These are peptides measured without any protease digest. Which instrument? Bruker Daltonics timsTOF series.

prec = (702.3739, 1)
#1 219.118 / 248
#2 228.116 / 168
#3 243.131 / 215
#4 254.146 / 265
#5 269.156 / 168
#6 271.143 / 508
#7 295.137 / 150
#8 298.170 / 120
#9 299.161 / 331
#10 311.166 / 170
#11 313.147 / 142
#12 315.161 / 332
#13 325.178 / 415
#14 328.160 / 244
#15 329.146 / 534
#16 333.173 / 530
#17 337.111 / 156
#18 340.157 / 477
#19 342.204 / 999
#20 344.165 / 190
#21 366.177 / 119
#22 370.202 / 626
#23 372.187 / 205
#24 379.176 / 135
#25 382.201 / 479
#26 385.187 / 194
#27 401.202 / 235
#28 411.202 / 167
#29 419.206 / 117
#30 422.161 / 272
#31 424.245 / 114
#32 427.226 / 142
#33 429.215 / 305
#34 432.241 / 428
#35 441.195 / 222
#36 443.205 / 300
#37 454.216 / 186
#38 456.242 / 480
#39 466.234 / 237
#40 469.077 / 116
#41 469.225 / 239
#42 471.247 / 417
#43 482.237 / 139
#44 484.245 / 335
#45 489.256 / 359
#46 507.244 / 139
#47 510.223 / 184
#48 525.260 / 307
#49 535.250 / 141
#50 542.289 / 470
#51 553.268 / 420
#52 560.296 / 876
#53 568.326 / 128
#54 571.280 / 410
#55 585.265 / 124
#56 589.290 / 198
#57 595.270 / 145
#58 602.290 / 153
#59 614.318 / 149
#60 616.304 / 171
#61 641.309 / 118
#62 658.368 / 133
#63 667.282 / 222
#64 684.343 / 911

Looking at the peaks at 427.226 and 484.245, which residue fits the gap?
Measured gap 57.019 versus residue mass 57.021: a match to glycine (G).

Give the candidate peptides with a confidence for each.
AAAGVGGSL
Est. probability: 0.95

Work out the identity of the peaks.
mz,ion
342.204,a5
560.296,y7
370.202,b5
333.173,y4
542.289,y7-H2O
432.241,y5
553.268,b8-H2O
471.247,y6-H2O
571.280,b8
489.256,y6
484.245,b7
315.161,y4-H2O
466.234,b7-H2O
427.226,b6